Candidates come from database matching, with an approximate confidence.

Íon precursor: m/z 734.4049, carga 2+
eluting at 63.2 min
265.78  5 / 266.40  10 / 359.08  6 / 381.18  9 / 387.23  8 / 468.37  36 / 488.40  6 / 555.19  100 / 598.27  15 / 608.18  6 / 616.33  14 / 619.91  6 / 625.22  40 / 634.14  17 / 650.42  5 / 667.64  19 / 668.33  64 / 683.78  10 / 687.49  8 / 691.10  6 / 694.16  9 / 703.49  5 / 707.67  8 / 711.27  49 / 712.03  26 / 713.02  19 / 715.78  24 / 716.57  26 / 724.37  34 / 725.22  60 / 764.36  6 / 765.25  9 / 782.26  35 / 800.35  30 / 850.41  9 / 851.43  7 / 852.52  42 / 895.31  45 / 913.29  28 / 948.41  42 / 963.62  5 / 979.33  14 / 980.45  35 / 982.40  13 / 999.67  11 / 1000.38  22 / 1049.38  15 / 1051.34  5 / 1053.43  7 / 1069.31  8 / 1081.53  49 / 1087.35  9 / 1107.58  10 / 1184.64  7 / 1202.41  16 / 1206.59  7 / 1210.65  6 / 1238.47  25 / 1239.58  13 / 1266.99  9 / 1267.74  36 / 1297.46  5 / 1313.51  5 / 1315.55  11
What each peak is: 381.18 is y3 +DLK(+6) | 468.37 is y4 +S | 555.19 is y5 +S | 668.33 is y6 +L | 852.52 is y8 +LA | 980.45 is y9 +Q | 1081.53 is y10 +T | 1210.65 is y11 +E | 1267.74 is y12 +G | 634.14 is y12++ | 691.10 is y13++ +L | 387.23 is b4 | 616.33 is b6 +TQ | 800.35 is b8 +LA | 913.29 is b9 +L | 1000.38 is b10 +S | 1087.35 is b11 +S | 1202.41 is b12 +D | 1315.55 is b13 +L | 650.42 is y6-H2O | 963.62 is y9-NH3 | 598.27 is b6-H2O | 711.27 is b7-H2O | 782.26 is b8-H2O | 895.31 is b9-H2O | 982.40 is b10-H2O | 1069.31 is b11-H2O | 1184.64 is b12-H2O | 1297.46 is b13-H2O | 359.08 is a4 | 725.22 is precursor-H2O++
Leading candidate: SLGETQLALSSDLK(+6)
Confidence: 99%
Mods: a heavy SILAC label on K14
Elemental formula: C56[13C]6H108N16O24
Calculated monoisotopic mass: 1466.7924 Da
Intensity explained: 63%
Bonds covered: 12 of 13
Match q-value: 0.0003
Taxon: Mus musculus

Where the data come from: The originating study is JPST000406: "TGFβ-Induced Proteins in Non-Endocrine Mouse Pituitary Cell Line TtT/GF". The material is from Mus musculus. Sample conditions: strain: TtT/GF; material: cultured cells; silac mix: vehicle (light) and SB431542 TGFβ receptor I inhibitor (heavy); fraction: fraction 3. Digestion was done with trypsin. The experiment used LTQ Orbitrap as its mass spectrometer. Low-resolution MS/MS; allow 0.5 m/z on fragment masses.